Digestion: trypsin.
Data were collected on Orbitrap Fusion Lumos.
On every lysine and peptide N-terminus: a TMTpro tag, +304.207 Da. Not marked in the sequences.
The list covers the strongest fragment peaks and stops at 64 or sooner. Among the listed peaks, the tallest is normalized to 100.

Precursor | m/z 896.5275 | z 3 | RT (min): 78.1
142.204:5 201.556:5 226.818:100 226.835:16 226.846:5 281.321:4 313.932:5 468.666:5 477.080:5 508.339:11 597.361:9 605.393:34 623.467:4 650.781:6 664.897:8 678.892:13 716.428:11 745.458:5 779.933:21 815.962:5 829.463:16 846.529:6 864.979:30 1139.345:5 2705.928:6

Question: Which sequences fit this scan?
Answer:
1. GKGNVEYW[Oxidation]VALIQPGK, probability 0.90

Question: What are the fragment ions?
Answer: 508.339: y2 +GK, 605.393: y3 +P, 846.529: y5 +IQ, 597.361: b6 2+, 678.892: b7 2+ +Y, 779.933: b8 2+ +W[Oxidation], 829.463: b9 2+ +V, 864.979: b10 2+ +A, 716.428: y4-NH3

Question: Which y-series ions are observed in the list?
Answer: y2, y3 and y5.

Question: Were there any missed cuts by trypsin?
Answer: 1 altogether: after K2.

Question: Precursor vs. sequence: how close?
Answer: Theoretical m/z = 896.5282, thus error = -0.8 ppm.